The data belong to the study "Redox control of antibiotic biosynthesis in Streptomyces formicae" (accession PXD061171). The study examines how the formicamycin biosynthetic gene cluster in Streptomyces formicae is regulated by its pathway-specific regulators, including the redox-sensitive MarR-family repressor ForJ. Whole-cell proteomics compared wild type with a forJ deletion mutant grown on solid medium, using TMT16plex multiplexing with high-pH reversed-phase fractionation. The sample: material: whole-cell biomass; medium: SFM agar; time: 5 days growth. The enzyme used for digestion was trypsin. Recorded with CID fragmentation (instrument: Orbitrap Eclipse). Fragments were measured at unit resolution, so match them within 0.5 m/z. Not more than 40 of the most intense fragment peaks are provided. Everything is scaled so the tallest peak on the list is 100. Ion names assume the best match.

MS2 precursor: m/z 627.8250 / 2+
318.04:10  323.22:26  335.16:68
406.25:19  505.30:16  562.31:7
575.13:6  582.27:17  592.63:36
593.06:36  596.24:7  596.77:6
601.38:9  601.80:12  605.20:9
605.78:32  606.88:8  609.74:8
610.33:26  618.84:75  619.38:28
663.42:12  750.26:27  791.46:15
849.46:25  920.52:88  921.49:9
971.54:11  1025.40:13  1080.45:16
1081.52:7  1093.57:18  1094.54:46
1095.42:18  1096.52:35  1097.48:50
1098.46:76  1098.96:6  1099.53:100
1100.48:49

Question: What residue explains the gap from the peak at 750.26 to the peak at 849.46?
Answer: A residue mass of 99.07, that of valine (V), matches the observed gap of 99.20.

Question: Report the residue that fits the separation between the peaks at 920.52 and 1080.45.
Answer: The observed gap, 159.93, agrees with the residue mass of cysteine (C) with carbamidomethylation, 160.03.

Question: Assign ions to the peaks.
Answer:
335.16: y2 +C(+57.02)R
750.26: y6
849.46: y7 +V
406.25: b1 +(+304.21)-T
505.30: b2 +V
562.31: b3 +G
663.42: b4 +T
791.46: b5 +Q
920.52: b6 +E
1080.45: b7 +C(+57.02)
318.04: y2-NH3
575.13: y4-NH3
618.84: p-H2O²⁺
921.49: b6 M+1
1081.52: b7 M+1

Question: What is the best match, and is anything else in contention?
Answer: (+304.21)-TVGTQEC(+57.02)R (prob. 0.99)

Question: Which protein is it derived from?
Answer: Aminopeptidase (KY5_1803c, A0A291Q4Z8), residues 222 to 229.

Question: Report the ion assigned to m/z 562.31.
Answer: m/z 562.31 is labelled b3, which refers to the first 3 residues (TVG), charge 1+.

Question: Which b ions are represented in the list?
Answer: b1, b2, b3, b4, b5, b6 and b7.

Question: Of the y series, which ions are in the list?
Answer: y2, y6 and y7.